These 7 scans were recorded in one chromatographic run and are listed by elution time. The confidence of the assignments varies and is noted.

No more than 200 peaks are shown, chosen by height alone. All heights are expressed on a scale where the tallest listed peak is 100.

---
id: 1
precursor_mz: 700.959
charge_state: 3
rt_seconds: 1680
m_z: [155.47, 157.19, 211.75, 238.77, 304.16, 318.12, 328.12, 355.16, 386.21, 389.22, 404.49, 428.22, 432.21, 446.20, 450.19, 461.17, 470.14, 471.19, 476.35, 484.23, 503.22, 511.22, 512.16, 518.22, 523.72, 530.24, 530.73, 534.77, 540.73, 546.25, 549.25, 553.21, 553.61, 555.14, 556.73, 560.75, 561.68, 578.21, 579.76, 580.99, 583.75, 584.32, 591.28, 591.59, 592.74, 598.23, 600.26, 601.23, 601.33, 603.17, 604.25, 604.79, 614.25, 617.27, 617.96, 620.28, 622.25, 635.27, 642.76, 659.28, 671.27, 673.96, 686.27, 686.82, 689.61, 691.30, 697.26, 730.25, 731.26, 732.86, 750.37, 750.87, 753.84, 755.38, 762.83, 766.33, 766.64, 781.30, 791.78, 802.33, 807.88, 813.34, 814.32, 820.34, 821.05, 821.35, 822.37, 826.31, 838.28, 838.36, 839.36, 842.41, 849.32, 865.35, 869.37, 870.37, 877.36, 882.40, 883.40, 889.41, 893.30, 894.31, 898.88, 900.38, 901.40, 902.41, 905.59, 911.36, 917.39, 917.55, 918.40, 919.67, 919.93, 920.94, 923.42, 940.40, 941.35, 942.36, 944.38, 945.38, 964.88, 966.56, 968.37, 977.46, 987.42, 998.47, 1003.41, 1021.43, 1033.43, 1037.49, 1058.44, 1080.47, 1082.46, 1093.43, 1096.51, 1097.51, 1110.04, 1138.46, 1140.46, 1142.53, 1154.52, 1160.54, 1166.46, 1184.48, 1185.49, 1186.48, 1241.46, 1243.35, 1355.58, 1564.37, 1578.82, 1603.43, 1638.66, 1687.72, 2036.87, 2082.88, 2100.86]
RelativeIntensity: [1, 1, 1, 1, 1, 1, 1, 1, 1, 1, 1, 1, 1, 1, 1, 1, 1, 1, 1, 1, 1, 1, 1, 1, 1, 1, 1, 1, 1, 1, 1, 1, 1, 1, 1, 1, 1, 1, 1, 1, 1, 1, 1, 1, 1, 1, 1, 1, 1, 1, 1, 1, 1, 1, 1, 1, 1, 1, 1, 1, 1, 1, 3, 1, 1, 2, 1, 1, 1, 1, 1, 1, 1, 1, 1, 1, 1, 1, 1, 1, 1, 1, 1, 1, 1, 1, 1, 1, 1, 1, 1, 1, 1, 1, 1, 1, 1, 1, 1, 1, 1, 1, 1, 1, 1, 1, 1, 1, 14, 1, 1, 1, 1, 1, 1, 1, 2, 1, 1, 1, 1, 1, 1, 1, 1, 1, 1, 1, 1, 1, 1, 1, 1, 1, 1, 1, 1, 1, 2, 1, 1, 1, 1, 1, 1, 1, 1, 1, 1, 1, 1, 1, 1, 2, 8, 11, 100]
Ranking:
* M(+15.99)DVTDKYKYPEGSDQER, carrying an aluminium ion in place of three protons (+23.958 Da) at an undetermined site, about even
Neutral mass: 2099.855 Da
Assignments:
* 304.16 = y2
* 432.21 = y3
* 450.19 = y8-H2O++
* 511.22 = b8++
* 540.73 = y9++
* 583.75 = b9-H2O++
* 592.74 = b9++
* 604.79 = y10++
* 691.30 = y6
* 730.25 = b6
* 731.26 = b6 isotope
* 750.37 = y12++
* 802.33 = y7-H2O
* 807.88 = y13++
* 820.34 = y7
* 900.38 = y8-NH3
* 917.39 = y8
* 918.40 = y8 isotope
* 1003.41 = b8-H2O
* 1021.43 = b8
* 1080.47 = y9
* 1166.46 = b9-H2O
* 1184.48 = b9
* 1185.49 = b9 isotope
* 2100.86 = parent

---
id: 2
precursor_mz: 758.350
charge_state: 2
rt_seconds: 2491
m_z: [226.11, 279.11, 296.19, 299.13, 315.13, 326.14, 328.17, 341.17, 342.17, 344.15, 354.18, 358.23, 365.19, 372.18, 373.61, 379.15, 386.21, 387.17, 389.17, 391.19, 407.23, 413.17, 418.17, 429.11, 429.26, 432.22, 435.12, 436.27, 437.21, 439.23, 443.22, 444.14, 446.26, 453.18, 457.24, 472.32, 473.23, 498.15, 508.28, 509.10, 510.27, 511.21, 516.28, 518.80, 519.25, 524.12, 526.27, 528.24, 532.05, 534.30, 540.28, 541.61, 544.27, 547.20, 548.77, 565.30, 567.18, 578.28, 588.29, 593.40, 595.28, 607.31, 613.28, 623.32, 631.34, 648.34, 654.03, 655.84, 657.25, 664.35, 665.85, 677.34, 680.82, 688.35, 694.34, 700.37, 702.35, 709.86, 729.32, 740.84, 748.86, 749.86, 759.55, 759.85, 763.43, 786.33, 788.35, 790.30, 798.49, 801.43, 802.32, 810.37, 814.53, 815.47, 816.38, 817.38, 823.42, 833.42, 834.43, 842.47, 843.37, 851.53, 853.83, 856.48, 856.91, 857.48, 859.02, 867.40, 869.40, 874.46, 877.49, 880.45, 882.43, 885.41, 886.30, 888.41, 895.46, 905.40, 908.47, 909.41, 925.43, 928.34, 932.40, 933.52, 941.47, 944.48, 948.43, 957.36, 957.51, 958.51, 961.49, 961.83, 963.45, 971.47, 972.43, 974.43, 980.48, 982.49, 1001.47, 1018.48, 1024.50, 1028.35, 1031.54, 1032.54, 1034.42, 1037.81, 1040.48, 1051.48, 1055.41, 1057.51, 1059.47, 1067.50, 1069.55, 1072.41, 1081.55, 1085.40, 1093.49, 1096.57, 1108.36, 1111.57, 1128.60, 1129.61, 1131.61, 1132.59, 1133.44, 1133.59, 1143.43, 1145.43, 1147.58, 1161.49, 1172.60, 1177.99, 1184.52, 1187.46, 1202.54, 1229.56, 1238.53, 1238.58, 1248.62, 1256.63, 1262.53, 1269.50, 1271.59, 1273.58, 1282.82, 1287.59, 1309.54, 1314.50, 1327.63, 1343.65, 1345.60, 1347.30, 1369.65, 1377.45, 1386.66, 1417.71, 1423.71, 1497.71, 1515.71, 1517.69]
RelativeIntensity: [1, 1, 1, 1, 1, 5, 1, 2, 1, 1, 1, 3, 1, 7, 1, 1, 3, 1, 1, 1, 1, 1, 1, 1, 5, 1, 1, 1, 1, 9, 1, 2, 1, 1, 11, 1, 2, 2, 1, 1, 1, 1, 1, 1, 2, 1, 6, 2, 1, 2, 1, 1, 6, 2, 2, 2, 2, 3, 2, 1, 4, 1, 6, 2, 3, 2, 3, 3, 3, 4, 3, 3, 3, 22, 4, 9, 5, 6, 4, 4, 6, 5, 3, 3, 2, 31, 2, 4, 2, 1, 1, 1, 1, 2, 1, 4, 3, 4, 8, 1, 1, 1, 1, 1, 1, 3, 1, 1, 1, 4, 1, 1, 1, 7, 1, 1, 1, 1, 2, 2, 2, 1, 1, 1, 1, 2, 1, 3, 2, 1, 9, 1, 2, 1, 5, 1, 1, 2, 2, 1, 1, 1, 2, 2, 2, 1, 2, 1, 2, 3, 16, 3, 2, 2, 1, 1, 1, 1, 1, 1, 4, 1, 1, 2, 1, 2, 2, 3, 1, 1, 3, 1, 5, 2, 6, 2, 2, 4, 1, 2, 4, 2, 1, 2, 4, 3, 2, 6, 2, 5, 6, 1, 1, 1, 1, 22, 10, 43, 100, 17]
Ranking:
* ATGGGLSSVGGGSS(+79.97)TIK, about even
* ATGGGLSSVGGGSST(+79.97)IK, less likely
* ATGGGLSSVGGGS(+79.97)STIK, less likely
Source protein: Keratin, type II cytoskeletal 6B (KRT6B, P04259)
Location: 534-550
Organism: Homo sapiens
Neutral mass: 1514.685 Da
Assignments (best match):
* 326.14 = b5-H2O
* 344.15 = b5
* 439.23 = b6-H2O
* 457.24 = b6
* 511.21 = y4-NH3
* 516.28 = a7
* 526.27 = b7-H2O
* 528.24 = y4
* 544.27 = b7
* 613.28 = b8-H2O
* 623.32 = y15-H3PO4++
* 631.34 = y7-H3PO4
* 688.35 = y8-H3PO4
* 729.32 = y7
* 786.33 = y8
* 867.40 = y9-H2O
* 874.46 = y10-H3PO4
* 885.41 = y9
* 961.49 = y11-H3PO4
* 972.43 = y10
* 1059.47 = y11
* 1131.61 = y13-H3PO4
* 1229.56 = y13
* 1515.71 = parent

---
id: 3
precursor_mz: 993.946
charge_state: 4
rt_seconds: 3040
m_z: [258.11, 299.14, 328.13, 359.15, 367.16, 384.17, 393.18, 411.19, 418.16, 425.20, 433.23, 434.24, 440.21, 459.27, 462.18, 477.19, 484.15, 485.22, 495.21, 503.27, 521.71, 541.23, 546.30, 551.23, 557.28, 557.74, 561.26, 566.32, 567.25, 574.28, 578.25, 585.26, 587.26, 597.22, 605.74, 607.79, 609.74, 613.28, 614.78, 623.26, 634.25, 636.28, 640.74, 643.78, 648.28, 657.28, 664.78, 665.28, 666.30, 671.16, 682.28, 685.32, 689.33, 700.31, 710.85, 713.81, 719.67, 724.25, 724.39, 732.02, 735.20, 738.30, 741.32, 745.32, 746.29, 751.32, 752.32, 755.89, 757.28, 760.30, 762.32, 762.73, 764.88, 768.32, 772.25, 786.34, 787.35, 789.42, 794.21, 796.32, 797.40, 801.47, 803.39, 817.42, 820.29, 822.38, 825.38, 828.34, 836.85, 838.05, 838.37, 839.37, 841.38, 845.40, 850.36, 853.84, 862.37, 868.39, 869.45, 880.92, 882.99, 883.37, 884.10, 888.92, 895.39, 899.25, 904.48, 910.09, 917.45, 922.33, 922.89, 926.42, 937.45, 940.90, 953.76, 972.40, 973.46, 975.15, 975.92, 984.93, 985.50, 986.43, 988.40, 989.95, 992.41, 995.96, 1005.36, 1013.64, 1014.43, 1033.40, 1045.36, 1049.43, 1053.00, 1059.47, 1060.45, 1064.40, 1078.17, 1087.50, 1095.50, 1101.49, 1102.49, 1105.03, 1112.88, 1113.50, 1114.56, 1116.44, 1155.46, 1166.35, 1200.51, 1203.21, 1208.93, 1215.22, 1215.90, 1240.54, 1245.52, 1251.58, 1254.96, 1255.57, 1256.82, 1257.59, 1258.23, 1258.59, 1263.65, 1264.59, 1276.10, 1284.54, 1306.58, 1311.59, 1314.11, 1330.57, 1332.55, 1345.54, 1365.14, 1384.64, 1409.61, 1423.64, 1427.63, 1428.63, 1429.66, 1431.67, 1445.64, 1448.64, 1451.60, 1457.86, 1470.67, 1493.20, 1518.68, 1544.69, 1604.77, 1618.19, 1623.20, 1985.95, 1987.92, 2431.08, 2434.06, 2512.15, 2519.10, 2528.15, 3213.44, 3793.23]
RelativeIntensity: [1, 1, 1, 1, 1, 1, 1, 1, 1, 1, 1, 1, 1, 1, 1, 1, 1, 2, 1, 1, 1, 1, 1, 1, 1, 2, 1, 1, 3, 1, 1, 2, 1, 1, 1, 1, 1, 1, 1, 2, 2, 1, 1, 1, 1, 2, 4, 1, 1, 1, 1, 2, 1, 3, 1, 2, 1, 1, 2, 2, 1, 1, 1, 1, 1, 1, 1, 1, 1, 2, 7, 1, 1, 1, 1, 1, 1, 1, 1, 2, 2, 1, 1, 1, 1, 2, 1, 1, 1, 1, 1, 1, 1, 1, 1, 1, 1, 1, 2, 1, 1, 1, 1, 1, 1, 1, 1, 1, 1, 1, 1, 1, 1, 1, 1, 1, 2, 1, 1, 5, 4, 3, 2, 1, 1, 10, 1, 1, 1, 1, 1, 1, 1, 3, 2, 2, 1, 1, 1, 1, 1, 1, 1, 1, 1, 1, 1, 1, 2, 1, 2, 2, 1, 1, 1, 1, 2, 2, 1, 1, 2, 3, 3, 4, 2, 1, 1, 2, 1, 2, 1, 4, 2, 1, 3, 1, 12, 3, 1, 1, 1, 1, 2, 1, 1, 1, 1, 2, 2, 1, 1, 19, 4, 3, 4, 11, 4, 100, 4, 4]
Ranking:
* WM(+15.99)QVSNPEAGETVP(+15.99)GGQAQTGASTESGRQEWSSTHPR, less likely
* W(+15.99)MQVSNPEAGETVP(+15.99)GGQAQTGASTESGRQEWSSTHPR, less likely
* WM(+15.99)QVSNPEAGETVPGGQAQTGASTESGRQEW(+15.99)SSTHPR, less likely
Neutral mass: 3971.755 Da
Assignments (best match):
* 258.11 = internal-QE
* 462.18 = b3
* 561.26 = b4
* 585.26 = internal-PEAGET
* 648.28 = b5
* 762.32 = b6
* 841.38 = b7-H2O
* 910.09 = y26+++
* 988.40 = b8
* 1059.47 = b9
* 1245.52 = b11
* 1255.57 = y24-H2O++
* 1264.59 = y24++
* 1314.11 = y25++
* 1423.64 = b28++
* 1427.63 = b13-H2O
* 1428.63 = b13-H2O isotope
* 1445.64 = b13
* 1493.20 = y29++
* 2528.15 = y24

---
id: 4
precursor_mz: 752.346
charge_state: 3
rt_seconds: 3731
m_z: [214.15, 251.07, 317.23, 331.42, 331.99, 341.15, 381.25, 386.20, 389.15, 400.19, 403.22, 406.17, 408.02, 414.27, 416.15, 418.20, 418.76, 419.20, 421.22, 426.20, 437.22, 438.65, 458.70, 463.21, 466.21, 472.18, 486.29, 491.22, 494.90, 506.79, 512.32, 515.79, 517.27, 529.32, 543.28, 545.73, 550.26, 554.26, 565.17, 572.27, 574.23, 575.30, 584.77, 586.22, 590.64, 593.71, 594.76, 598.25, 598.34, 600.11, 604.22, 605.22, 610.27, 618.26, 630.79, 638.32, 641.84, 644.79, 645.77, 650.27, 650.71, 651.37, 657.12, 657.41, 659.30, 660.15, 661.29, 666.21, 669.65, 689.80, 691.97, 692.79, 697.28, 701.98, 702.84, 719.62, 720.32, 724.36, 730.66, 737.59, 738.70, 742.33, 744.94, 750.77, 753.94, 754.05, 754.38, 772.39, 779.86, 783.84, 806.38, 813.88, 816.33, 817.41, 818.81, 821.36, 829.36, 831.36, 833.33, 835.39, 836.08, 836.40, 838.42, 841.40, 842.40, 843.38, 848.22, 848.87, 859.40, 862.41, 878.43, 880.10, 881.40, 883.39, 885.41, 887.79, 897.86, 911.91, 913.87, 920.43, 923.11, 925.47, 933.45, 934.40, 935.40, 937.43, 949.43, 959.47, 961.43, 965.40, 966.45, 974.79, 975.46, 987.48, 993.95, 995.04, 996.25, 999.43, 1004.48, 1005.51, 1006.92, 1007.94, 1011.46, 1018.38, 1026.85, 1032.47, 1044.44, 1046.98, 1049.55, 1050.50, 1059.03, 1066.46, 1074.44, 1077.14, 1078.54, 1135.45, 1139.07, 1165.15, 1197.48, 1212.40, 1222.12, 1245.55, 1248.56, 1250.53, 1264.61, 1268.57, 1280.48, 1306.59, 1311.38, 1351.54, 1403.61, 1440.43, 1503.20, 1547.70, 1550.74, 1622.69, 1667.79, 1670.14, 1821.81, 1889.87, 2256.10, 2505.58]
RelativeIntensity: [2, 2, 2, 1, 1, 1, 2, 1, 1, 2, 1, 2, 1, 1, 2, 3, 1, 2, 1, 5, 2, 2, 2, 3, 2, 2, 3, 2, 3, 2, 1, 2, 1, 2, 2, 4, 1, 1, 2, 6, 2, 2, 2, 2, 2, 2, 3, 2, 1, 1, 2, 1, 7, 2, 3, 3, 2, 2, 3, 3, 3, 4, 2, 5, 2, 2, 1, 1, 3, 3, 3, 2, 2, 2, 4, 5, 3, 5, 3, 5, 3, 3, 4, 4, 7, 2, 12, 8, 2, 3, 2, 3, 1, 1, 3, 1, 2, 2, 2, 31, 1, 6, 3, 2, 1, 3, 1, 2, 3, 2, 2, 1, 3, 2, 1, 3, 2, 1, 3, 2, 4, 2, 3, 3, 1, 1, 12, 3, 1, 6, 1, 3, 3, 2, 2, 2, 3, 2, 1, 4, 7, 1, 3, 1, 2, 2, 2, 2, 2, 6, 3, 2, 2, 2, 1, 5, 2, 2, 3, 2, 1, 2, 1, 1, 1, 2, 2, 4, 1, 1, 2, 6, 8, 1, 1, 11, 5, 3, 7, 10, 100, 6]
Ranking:
* QLNSESLSQW(+31.99)TNPSTM(+15.99)ANAK, about even
Neutral mass: 2254.016 Da
Assignments:
* 214.15 = a2
* 386.20 = y4-NH3
* 403.22 = y4
* 418.20 = y8++
* 426.20 = b4-NH3
* 466.21 = y9-H2O++
* 550.26 = y5
* 554.26 = b5-H2O
* 572.27 = b5
* 659.30 = b6
* 689.80 = y12-H2O++
* 720.32 = y7-H2O
* 742.33 = y13++
* 754.38 = b7-H2O
* 772.39 = b7
* 835.39 = y8
* 836.40 = y8 isotope
* 841.40 = b8-H2O
* 949.43 = y9
* 987.48 = b9
* 1032.47 = y10-H2O
* 1050.50 = y10
* 1250.53 = y11-H2O
* 1268.57 = y11
* 1306.59 = b11
* 1403.61 = b12-NH3

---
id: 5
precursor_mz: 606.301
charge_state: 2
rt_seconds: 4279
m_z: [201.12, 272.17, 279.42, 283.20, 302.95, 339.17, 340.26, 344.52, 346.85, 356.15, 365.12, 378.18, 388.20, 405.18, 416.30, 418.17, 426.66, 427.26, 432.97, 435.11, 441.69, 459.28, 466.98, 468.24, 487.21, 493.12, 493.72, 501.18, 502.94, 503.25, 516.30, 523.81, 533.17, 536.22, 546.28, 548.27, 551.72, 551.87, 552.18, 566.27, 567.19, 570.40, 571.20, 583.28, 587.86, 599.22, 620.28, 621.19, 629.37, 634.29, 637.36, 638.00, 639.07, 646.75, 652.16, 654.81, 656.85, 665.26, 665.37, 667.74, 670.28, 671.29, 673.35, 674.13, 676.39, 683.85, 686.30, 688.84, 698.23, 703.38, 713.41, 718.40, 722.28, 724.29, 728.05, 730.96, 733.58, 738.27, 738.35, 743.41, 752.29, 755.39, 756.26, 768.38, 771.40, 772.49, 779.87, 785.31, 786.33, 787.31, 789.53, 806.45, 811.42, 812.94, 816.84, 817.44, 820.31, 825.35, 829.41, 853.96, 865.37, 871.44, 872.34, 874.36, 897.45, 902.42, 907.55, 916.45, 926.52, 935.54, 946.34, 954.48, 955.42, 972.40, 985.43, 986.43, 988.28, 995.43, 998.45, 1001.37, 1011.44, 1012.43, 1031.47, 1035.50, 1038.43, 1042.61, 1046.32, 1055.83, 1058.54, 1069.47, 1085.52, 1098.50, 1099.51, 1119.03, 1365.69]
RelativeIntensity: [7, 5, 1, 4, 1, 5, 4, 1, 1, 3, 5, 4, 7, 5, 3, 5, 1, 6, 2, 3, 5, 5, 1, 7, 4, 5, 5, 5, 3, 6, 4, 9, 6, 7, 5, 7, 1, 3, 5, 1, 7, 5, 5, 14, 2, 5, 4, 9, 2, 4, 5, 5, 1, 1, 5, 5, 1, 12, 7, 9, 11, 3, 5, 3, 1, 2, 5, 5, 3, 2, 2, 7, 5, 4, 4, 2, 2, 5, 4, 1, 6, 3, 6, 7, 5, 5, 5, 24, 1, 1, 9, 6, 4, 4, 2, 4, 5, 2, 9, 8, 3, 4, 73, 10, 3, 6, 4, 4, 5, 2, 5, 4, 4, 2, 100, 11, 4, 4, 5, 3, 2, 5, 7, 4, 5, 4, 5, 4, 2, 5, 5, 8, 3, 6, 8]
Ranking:
* LLLSDMW(+31.99)SSK, more likely than not
* LLLSDM(+31.99)WSSK, less likely
Source protein: Plakophilin-1 (PKP1, Q13835)
Location: 706-715
Organism: Homo sapiens
Neutral mass: 1210.587 Da
Assignments (best match):
* 340.26 = b3
* 670.28 = y5
* 671.29 = y5 isotope
* 673.35 = b6
* 785.31 = y6
* 872.34 = y7
* 985.43 = y8
* 986.43 = y8 isotope
* 1098.50 = y9
* 1099.51 = y9 isotope

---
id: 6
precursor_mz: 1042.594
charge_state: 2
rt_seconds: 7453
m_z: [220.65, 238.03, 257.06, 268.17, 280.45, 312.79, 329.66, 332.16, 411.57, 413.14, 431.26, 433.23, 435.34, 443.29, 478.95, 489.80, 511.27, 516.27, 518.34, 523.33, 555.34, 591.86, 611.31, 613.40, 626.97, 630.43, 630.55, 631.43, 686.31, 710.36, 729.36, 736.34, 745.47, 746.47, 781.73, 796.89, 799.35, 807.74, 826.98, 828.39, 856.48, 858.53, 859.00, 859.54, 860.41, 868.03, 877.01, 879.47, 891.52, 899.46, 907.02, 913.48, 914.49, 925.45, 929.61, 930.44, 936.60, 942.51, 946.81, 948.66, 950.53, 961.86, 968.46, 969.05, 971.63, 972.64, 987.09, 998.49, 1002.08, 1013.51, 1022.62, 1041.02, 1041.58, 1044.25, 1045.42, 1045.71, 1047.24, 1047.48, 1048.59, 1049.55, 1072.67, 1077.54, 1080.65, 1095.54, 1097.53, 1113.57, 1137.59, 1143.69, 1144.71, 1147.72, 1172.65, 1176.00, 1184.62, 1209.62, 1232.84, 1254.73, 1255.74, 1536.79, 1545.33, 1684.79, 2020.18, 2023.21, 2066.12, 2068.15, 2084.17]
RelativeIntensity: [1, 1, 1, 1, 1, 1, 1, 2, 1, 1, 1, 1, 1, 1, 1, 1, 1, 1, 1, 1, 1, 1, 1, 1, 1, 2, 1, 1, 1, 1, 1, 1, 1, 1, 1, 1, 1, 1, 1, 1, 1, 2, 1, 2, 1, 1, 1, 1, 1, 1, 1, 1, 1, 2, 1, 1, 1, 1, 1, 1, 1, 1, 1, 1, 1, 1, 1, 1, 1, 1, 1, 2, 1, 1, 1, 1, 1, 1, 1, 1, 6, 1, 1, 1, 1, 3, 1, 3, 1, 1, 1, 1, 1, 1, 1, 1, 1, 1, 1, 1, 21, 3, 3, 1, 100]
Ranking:
* AIM(+15.99)VKGVD(-18.01)EATIIDILTKR, less likely
* AIM(+15.99)VKGVDE(-18.01)ATIIDILTKR, less likely
Neutral mass: 2083.173 Da
Assignments (best match):
* 268.17 = b3-CH4SO
* 332.16 = b3
* 613.40 = y5-NH3
* 630.43 = y5
* 631.43 = y5 isotope
* 745.47 = y6
* 746.47 = y6 isotope
* 858.53 = y7
* 859.54 = y7 isotope
* 868.03 = y16-H2O++
* 877.01 = y16++
* 950.53 = y17++
* 971.63 = y8
* 972.64 = y8 isotope
* 1072.67 = y9
* 1095.54 = b11-H2O
* 1113.57 = b11
* 1143.69 = y10
* 1209.62 = b12-NH3
* 1254.73 = y11-H2O
* 1255.74 = y11-NH3
* 2084.17 = parent

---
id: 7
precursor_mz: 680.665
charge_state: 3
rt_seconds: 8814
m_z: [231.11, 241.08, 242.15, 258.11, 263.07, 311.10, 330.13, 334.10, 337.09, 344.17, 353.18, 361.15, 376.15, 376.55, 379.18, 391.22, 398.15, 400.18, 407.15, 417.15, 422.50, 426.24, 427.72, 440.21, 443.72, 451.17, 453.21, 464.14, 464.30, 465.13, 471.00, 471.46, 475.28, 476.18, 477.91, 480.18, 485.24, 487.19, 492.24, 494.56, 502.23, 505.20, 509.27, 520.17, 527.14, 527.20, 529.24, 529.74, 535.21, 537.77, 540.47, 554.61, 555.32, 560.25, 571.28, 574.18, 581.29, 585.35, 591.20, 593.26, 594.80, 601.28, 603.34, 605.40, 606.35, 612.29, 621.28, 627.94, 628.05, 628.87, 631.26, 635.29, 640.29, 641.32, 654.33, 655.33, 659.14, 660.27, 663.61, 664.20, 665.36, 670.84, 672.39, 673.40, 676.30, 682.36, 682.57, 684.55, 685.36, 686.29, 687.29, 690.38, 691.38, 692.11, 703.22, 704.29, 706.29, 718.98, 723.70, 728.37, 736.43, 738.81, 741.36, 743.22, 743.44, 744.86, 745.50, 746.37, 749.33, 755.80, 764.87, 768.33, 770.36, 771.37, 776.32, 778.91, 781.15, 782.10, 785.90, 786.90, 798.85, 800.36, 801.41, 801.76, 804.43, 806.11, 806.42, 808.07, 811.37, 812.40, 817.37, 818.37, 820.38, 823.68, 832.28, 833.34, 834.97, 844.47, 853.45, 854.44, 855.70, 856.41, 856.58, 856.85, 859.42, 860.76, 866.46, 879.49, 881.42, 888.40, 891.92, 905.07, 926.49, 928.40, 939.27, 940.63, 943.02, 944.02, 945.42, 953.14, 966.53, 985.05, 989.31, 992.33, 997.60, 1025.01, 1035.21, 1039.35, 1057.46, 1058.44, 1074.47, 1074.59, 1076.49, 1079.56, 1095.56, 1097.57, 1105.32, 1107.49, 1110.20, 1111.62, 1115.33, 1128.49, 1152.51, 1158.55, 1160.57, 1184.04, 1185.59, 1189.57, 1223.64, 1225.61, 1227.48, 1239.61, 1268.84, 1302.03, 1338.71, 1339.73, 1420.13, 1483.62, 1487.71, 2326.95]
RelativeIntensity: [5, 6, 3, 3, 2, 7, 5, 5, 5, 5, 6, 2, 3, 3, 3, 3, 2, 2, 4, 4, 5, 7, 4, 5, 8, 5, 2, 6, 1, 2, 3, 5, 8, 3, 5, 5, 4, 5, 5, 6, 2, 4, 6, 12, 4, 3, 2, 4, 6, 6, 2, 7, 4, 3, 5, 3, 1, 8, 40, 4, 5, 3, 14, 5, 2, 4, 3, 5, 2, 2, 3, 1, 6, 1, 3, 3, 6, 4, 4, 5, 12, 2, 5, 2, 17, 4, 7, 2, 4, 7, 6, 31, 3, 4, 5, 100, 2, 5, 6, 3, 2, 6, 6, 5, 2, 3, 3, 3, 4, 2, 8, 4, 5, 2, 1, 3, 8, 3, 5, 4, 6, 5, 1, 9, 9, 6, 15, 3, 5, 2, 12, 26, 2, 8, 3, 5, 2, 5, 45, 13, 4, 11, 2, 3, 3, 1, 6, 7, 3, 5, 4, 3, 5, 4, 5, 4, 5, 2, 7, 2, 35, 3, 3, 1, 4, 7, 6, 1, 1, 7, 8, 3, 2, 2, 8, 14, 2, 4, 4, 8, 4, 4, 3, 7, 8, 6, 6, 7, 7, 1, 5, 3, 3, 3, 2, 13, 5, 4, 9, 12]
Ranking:
* N(+0.98)M(+15.99)AEQIIQEIYSQIQSK, highly likely
* NM(+15.99)AEQ(+0.98)IIQEIYSQIQSK, less likely
Molecular formula: C87H142N22O32S
Monoisotopic mass: 2038.9881 Da
Backbone bonds with an ion: 11 of 16
Source protein: Transketolase (TKT, P29401)
Location: 265-281
Organism: Homo sapiens
Neutral mass: 2038.973 Da
Assignments (best match):
* 263.07 = b2
* 334.10 = b3
* 475.28 = y4
* 476.18 = internal-M(+15.99)AEQ
* 492.24 = internal-IYSQ
* 527.20 = b5-CH4SO
* 574.18 = b5-NH3
* 591.20 = b5
* 603.34 = y5
* 640.29 = b6-CH4SO
* 676.30 = a6
* 686.29 = b6-H2O
* 687.29 = b6-H2O isotope
* 690.38 = y6
* 691.38 = y6 isotope
* 704.29 = b6
* 800.36 = b7-NH3
* 817.37 = b7
* 853.45 = y7
* 928.40 = b8-NH3
* 945.42 = b8
* 966.53 = y8
* 1057.46 = b9-NH3
* 1074.47 = b9
* 1095.56 = y9
* 1223.64 = y10

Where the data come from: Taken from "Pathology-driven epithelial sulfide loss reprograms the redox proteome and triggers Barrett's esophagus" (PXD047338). Source organism: Homo sapiens. Conditions of this sample: material: esophageal biopsy. Cleavage enzyme: trypsin. Acquisition was done on timsTOF Pro 2.